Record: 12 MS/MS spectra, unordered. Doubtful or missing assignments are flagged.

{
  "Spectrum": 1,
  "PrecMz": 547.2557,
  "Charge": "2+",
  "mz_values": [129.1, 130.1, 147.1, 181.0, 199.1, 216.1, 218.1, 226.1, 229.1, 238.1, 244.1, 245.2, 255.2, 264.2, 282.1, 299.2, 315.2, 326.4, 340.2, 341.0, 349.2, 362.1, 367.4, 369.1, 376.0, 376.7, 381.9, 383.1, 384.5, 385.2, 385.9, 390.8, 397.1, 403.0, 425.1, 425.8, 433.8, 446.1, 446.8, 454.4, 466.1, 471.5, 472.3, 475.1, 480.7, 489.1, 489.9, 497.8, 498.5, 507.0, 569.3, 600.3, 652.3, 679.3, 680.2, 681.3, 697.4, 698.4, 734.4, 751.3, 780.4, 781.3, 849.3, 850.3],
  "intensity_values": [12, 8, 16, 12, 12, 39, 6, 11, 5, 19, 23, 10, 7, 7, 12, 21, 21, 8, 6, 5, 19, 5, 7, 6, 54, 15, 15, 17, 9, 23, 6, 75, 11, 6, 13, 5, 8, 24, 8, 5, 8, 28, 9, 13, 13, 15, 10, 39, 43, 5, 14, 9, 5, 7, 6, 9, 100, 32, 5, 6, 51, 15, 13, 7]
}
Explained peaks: 129.1 [y1-H2O] | 147.1 [y1] | 199.1 [b2-NH3] | 216.1 [b2] | 218.1 [y2] | 299.2 [b3-H3PO4] | 315.2 [y3] | 340.2 [y6-H2O 2+] | 349.2 [y6 2+] | 369.1 [a3] | 390.8 [y7-H3PO4 2+] | 397.1 [b3] | 466.1 [a4] | 498.5 [parent-H3PO4 2+] | 600.3 [y5] | 679.3 [y6-H2O] | 681.3 [b6-H3PO4] | 697.4 [y6] | 698.4 [y6 isotope] | 751.3 [a6] | 780.4 [y7-H3PO4] | 781.3 [y7-H3PO4 isotope] | 849.3 [b8-H3PO4] | 850.3 [b8-H3PO4 isotope]
Proposed sequence: SQT(ph)PERPAK
Assignment confidence: almost certain, 99%
Alternatives: nothing close
Mods: phosphorylation on T3
Chemical formula: C42H73N14O18P
Protein match: Nuclear envelope pore membrane protein POM 121 (Pom121, Q8K3Z9)
Residues the ladder does not order: S1-Q2, E5-R6

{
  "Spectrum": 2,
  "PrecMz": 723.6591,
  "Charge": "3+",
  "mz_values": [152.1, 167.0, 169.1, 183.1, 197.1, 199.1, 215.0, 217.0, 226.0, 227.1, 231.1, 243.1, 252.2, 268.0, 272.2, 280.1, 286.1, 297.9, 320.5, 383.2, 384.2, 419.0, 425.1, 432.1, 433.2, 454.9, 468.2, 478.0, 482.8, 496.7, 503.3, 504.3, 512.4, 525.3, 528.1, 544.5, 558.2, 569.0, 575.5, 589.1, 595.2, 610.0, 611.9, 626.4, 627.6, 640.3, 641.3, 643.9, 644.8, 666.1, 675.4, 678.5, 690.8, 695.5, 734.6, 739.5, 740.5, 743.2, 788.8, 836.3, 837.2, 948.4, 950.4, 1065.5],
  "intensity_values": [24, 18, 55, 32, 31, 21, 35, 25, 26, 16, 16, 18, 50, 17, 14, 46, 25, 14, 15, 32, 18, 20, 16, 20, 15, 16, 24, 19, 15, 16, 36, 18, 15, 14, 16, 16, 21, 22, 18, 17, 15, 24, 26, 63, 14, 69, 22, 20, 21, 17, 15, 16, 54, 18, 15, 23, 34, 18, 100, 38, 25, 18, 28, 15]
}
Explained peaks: 217.0 [b2] | 252.2 [y4 2+] | 286.1 [b3-H3PO4 or y2-H2O] | 383.2 [b4-H3PO4] | 432.1 [y3] | 503.3 [y4] | 640.3 [y5] | 641.3 [y5 isotope] | 739.5 [y6] | 788.8 [y14 2+] | 836.3 [y7] | 837.2 [y7 isotope] | 950.4 [y8] | 1065.5 [y9]
Proposed sequence: SES(ph)PIPVADQDNPVHAQER
Assignment confidence: highly likely, 95%
Alternatives: S(ph)ESPIPVADQDNPVHAQER (less likely, 5%)
Mods: phosphorylation on S3
Chemical formula: C87H138N27O36P
Protein match: Zinc finger BED domain-containing protein 6 (Zbed6, D2EAC2)
Residues the ladder does not order: S1-E2, S3-I5, P6-Q10, Q17-R19

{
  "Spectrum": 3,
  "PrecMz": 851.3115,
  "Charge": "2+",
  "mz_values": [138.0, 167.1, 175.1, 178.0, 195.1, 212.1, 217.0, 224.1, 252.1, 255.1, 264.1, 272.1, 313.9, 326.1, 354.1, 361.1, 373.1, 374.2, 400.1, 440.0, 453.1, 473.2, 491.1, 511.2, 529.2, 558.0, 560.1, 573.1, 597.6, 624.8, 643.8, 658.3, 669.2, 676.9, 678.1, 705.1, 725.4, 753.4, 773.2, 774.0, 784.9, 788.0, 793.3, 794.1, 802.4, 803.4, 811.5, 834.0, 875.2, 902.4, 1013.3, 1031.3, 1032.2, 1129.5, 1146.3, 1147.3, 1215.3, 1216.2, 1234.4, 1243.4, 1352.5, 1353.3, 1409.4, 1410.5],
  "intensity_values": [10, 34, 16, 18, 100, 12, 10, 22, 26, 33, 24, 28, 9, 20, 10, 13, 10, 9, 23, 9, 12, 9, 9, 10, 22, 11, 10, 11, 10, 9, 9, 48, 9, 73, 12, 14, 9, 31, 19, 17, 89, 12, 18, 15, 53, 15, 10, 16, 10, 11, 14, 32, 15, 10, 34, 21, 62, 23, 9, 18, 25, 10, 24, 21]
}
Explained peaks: 167.1 [a2] | 175.1 [y1] | 195.1 [b2] | 224.1 [a3] | 252.1 [b3] | 272.1 [y2] | 361.1 [a4] | 400.1 [y3] | 511.2 [y4-H2O] | 529.2 [y4] | 573.1 [b6-H3PO4] | 658.3 [y5] | 676.9 [y11-H3PO4 2+] | 773.2 [y6] | 774.0 [y13-H3PO4 2+] | 802.4 [parent-H3PO4 2+] | 902.4 [y7] | 1013.3 [y8-H2O] | 1031.3 [y8] | 1032.2 [y8 isotope] | 1146.3 [y9] | 1147.3 [y9 isotope] | 1215.3 [y10-H3PO4] | 1216.2 [y10-H3PO4 isotope] | 1352.5 [y11-H3PO4] | 1353.3 [y11-H3PO4 isotope] | 1409.4 [y12-H3PO4] | 1410.5 [y12-H3PO4 isotope]
Proposed sequence: GHGHS(ph)DEEDEEQPR
Assignment confidence: almost certain, 99%
Alternatives: nothing close
Mods: phosphorylation on S5
Chemical formula: C63H93N22O32P
Protein match: DDB1- and CUL4-associated factor 8 (Dcaf8, Q8N7N5)
Residues the ladder does not order: G1-H2, H4-S5

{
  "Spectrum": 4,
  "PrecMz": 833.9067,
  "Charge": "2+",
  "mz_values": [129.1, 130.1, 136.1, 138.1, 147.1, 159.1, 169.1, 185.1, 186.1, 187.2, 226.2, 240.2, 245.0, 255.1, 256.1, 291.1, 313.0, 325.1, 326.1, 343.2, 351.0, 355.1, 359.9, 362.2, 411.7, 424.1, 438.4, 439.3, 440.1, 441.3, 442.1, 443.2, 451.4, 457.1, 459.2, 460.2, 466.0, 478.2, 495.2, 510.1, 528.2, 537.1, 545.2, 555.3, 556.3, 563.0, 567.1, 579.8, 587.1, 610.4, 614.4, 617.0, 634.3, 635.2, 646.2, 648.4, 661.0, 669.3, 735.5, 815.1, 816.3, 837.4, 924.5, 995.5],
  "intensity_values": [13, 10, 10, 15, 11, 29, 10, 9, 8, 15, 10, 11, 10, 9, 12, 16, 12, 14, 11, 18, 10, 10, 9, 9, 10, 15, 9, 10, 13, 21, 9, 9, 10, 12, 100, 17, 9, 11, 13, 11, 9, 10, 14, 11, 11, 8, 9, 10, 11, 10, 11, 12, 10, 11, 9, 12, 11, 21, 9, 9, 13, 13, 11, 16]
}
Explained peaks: 129.1 [y1-H2O] | 147.1 [y1] | 159.1 [a2] | 169.1 [b2-H2O] | 187.2 [b2] | 256.1 [b3-H2O] | 291.1 [y3] | 343.2 [b4-H2O] | 362.2 [y4] | 457.1 [b5-H2O] | 459.2 [y5] | 460.2 [y5 isotope] | 669.3 [y7] | 837.4 [y9-H3PO4] | 924.5 [y10-H3PO4] | 995.5 [y11-H3PO4]
Proposed sequence: SVSSNVASVS(ph)PIPAGSK
Assignment confidence: highly likely, 90%
Alternatives: SVSSNVAS(ph)VSPIPAGSK (less likely, 5%)
Mods: phosphorylation on S10
Chemical formula: C67H116N19O28P
Protein match: Cytoplasmic dynein 1 light intermediate chain 1 (Dync1li1, Q8R1Q8)
Residues the ladder does not order: S1-V2, S3-S10, P11-I12, G15-S16

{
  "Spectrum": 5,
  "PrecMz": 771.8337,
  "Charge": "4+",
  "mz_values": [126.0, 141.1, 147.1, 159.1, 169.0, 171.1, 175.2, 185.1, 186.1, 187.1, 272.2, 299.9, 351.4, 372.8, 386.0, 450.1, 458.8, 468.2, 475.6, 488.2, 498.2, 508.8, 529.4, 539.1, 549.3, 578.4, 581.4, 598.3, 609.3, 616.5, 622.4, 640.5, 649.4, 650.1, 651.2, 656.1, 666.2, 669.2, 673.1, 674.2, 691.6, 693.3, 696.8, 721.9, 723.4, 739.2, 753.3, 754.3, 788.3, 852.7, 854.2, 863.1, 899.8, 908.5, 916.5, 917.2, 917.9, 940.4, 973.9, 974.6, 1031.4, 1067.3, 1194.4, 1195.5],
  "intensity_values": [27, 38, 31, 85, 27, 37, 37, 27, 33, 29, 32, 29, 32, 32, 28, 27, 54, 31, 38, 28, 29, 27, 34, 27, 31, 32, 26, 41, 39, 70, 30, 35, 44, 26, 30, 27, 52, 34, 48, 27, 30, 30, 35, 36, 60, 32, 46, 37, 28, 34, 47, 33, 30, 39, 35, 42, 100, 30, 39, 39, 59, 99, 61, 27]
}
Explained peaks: nothing assigned
Proposed sequence: none found

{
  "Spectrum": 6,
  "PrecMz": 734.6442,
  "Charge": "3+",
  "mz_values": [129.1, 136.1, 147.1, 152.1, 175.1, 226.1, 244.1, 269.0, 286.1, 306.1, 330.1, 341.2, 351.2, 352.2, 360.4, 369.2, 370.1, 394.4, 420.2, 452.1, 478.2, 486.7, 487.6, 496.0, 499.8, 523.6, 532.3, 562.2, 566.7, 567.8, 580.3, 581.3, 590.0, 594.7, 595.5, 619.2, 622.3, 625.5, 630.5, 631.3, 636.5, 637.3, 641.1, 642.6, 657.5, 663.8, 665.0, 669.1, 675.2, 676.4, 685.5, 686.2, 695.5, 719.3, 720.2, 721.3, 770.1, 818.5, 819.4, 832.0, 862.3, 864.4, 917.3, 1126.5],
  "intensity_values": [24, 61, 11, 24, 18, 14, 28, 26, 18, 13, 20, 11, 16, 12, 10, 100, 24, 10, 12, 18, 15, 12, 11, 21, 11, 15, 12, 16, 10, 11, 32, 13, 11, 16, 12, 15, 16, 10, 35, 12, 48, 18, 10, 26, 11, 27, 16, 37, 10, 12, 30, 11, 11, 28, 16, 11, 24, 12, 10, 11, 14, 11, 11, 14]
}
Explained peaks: 175.1 [y1] | 286.1 [b2] | 351.2 [y3-H2O] | 369.2 [y3] | 370.1 [y3 isotope] | 496.0 [b9-H3PO4 2+] | 580.3 [b5-H3PO4] | 581.3 [b5-H3PO4 isotope] | 622.3 [y6-H3PO4] | 636.5 [y11-H3PO4 2+] | 676.4 [y11-H2O 2+ or b17 3+] | 685.5 [y11 2+] | 719.3 [y7-H3PO4] | 770.1 [b13 2+] | 917.3 [b15 2+]
Proposed sequence: ERPQS(ph)PGKQES(ph)PGIT(ph)PPR via the M+1 peak
Assignment confidence: almost certain, 98%
Alternatives: nothing close
Mods: phosphorylation on S5, phosphorylation on S11 and phosphorylation on T15
Chemical formula: C83H140N27O37P3
Protein match: Proliferation marker protein Ki-67 (Mki67, E9PVX6)
Residues the ladder does not order: E1-R2, P3-G7, K8-G13, I14-T15

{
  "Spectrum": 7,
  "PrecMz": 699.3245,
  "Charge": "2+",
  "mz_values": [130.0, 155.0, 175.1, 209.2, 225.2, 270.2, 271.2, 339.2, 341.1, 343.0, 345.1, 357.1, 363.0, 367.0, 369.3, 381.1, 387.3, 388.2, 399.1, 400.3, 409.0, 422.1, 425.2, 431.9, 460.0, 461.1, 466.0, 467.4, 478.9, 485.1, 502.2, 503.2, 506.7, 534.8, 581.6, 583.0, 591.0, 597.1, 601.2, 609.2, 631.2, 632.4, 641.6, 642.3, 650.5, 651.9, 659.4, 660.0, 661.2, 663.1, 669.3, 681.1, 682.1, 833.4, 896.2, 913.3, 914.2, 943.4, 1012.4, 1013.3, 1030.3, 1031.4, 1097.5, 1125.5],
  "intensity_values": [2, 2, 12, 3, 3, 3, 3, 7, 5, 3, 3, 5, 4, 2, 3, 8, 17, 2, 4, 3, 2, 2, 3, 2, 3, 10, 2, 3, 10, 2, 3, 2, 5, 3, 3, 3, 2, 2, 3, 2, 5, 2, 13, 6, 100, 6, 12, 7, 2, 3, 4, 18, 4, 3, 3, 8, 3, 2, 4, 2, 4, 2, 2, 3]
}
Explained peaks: 175.1 [y1] | 339.2 [b3-H3PO4] | 369.3 [y3-H2O] | 387.3 [y3] | 388.2 [y3 isotope] | 467.4 [b4-H3PO4] | 485.1 [y4-NH3] | 502.2 [y4] | 631.2 [y5] | 632.4 [y5 isotope] | 650.5 [parent-H3PO4 2+] | 669.3 [b6-H3PO4] | 833.4 [y7] | 896.2 [b7] | 913.3 [b8-H3PO4] | 914.2 [b8-H3PO4 isotope] | 943.4 [y8-H2O] | 1012.4 [b9-H3PO4] | 1013.3 [b9-H3PO4 isotope] | 1030.3 [y9-H3PO4] | 1031.4 [y9-H3PO4 isotope] | 1125.5 [b10-H3PO4]
Proposed sequence: RLS(ph)QSDEDVIR
Assignment confidence: more likely than not, 80%
Alternatives: RLSQS(ph)DEDVIR (less likely, 20%)
Protein match: WD repeat-containing protein 26 (Wdr26, Q8C6G8)

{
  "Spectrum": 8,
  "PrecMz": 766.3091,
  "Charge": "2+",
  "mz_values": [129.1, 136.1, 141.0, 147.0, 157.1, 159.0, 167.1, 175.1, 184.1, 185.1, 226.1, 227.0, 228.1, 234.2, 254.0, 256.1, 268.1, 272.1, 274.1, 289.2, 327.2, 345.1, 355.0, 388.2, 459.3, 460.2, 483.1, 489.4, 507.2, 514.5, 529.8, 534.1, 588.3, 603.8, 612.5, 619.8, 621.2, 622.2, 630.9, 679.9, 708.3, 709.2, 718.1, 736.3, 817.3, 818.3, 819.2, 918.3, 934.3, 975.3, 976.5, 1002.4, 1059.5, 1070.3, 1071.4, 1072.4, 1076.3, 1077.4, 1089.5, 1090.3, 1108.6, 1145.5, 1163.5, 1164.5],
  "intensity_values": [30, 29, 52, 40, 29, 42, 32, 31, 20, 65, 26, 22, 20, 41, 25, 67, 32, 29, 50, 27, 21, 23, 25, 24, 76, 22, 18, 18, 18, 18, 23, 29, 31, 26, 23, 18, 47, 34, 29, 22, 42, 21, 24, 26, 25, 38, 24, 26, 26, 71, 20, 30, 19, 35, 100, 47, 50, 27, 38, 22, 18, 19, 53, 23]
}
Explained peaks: nothing assigned
Proposed sequence: unassigned

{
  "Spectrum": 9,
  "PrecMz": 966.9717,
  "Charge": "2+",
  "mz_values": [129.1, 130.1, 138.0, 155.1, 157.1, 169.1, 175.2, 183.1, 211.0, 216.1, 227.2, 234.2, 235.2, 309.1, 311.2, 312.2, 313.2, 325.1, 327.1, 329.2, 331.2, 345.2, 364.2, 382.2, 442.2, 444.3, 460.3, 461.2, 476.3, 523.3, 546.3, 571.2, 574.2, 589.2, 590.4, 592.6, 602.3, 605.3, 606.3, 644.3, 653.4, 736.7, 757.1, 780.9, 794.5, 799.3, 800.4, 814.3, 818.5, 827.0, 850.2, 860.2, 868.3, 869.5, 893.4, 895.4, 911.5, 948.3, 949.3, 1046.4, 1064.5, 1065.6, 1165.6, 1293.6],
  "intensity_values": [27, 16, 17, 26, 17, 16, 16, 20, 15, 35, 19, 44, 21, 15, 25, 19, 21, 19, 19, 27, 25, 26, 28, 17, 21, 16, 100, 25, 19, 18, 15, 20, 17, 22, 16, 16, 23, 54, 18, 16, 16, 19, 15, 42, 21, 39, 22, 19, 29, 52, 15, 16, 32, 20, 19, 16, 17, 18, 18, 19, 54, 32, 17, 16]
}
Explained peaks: 129.1 [y1-H2O] | 183.1 [b2-H2O] | 216.1 [y2-H2O] | 234.2 [y2] | 311.2 [b3-H2O] | 329.2 [b3] | 345.2 [y3-H2O] | 442.2 [y4-H2O] | 460.3 [y4] | 461.2 [y4 isotope] | 571.2 [y5-H2O or a6] | 589.2 [y5] | 653.4 [b7-NH3] | 799.3 [y7] | 800.4 [y7 isotope] | 868.3 [b9 or y8-H3PO4] | 1064.5 [y10-H3PO4] | 1165.6 [y11-H3PO4] | 1293.6 [y13-H3PO4]
Proposed sequence: LSQVNGATPVS(ph)PIEPESK
Assignment confidence: highly likely, 90%
Alternatives: LSQVNGAT(ph)PVSPIEPESK (less likely, 5%)
Mods: phosphorylation on S11
Chemical formula: C80H134N21O32P
Protein match: Myb-binding protein 1A (Mybbp1a, Q7TPV4)
Residues the ladder does not order: L1-Q3, V4-S11, P12-I13, P15-E16, S17-K18

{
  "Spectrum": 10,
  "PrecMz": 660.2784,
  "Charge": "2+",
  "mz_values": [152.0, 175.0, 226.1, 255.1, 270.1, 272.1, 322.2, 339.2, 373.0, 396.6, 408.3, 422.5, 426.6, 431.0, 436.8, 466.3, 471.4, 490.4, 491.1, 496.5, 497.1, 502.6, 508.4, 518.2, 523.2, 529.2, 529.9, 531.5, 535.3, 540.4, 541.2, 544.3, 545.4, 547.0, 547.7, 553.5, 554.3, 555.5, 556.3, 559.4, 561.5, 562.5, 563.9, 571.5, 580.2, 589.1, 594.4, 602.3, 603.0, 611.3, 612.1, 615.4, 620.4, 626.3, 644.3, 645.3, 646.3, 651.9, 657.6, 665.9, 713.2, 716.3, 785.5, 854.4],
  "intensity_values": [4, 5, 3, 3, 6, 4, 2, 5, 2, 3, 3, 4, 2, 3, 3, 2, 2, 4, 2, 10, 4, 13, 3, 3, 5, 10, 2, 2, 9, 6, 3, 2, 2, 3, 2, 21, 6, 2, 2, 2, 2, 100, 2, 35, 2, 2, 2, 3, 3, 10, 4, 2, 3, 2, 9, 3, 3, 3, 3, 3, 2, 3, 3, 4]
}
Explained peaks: nothing assigned
Proposed sequence: none found

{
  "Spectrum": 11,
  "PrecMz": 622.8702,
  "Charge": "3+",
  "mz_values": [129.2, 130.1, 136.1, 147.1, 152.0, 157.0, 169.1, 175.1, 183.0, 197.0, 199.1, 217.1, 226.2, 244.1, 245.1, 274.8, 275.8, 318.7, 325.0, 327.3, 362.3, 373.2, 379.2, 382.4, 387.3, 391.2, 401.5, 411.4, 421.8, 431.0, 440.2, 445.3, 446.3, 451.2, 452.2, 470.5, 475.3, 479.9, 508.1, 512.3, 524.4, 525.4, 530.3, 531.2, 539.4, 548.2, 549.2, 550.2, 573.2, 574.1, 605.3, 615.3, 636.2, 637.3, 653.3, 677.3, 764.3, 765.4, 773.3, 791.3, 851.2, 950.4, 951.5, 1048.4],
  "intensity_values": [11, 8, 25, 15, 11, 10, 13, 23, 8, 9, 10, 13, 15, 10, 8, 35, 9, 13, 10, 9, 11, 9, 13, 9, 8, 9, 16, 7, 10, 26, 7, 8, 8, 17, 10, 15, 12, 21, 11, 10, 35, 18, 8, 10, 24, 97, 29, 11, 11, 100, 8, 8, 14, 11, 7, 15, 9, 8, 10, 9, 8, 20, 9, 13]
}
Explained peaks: 157.0 [y1-H2O] | 175.1 [y1] | 226.2 [y3 2+] | 274.8 [y4 2+] | 451.2 [y3] | 530.3 [y4-H2O] | 531.2 [y4-NH3] | 548.2 [y4] | 549.2 [y4 isotope] | 574.1 [y14-H2O 3+] | 677.3 [y5] | 764.3 [y6] | 773.3 [b13-H2O 2+] | 791.3 [y13 2+] | 851.2 [y7]
Proposed sequence: ERS(ph)DS(ph)GGS(ph)SSEPFER
Assignment confidence: about even, 45%
Alternatives: ERS(ph)DS(ph)GGSS(ph)SEPFER (less likely, 15%); ERSDS(ph)GGS(ph)S(ph)SEPFER (less likely, 10%); ERS(ph)DSGGS(ph)S(ph)SEPFER (less likely, 10%)
Protein match: Protein PRRC2A (Prrc2a, Q7TSC1)

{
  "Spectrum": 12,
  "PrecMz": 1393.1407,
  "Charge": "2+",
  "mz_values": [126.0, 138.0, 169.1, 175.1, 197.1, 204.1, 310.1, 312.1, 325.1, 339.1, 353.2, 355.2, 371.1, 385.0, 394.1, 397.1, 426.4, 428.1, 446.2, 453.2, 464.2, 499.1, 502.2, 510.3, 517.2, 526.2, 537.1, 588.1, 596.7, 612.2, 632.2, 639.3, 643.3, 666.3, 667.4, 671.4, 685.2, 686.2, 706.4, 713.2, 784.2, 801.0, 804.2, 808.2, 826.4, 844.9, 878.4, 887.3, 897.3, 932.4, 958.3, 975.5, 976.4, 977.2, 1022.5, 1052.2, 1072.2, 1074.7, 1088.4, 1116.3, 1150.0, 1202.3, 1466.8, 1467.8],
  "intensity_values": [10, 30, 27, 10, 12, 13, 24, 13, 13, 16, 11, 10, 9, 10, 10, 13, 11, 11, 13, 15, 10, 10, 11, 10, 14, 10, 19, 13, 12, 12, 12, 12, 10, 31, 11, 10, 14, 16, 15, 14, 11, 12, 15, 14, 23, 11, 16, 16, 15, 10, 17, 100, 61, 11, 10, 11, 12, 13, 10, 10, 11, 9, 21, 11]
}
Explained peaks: nothing assigned
Proposed sequence: unidentified

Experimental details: This one is from Mus musculus. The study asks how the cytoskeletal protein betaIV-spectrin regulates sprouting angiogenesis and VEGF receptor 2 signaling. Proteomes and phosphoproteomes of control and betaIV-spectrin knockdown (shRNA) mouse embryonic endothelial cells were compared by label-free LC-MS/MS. The instrument used was Orbitrap Fusion Lumos. Low-resolution MS/MS; allow 0.5 m/z on fragment masses.